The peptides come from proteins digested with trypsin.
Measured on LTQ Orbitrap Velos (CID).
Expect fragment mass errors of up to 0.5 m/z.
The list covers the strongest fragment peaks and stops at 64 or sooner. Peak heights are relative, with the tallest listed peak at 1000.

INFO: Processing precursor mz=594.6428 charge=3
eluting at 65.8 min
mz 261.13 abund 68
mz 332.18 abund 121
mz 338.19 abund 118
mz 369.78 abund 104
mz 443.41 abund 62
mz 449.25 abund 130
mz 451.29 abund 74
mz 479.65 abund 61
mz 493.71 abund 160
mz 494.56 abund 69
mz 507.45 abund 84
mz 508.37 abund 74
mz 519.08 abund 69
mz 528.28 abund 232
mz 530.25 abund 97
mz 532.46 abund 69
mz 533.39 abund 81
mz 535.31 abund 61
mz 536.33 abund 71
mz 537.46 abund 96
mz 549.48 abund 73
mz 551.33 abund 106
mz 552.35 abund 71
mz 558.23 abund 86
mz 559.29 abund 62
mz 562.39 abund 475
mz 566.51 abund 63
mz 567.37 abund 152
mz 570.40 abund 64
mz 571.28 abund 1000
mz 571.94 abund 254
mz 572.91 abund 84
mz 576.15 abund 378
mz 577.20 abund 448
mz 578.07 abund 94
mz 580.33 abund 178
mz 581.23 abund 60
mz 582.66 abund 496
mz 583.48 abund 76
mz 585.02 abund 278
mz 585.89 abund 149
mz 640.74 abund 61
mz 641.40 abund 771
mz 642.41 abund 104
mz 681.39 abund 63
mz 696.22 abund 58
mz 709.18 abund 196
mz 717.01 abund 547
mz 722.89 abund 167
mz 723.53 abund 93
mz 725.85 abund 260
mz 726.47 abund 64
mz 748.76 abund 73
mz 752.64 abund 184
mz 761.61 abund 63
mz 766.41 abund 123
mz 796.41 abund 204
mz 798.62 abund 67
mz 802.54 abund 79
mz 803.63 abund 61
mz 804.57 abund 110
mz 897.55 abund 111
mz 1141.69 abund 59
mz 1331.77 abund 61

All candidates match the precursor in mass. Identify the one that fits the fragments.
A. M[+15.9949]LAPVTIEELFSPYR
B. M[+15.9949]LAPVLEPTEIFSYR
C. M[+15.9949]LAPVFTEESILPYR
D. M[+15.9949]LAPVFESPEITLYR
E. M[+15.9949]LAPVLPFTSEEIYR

E, peptide M[+15.9949]LAPVLPFTSEEIYR. The counts of b and y ions that match are 7 for A, 10 for B, 7 for C, 10 for D and 16 for E.

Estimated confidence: 99%
Ions assigned: 261.13 b(2) | 332.18 b(3) | 338.19 y(2) | 369.78 b(7)^2+ | 443.41 b(8)^2+ | 449.25 y(7)^2+ | 451.29 y(3) | 493.71 b(9)^2+ | 528.28 b(5) | 537.46 b(10)^2+ | 562.39 y(9)-H2O^2+ or y(4)-H2O | 571.28 y(9)^2+ | 580.33 y(4) | 581.23 y(4) M+1 | 641.40 b(6) | 642.41 b(6) M+1 | 717.01 y(12)-H2O^2+ | 722.89 b(13)^2+ | 725.85 y(12)^2+ | 752.64 y(13)-H2O^2+ | 761.61 y(13)^2+ | 796.41 y(6) | 804.57 b(14)^2+ | 897.55 y(7) | 1141.69 y(9) | 1331.77 b(12)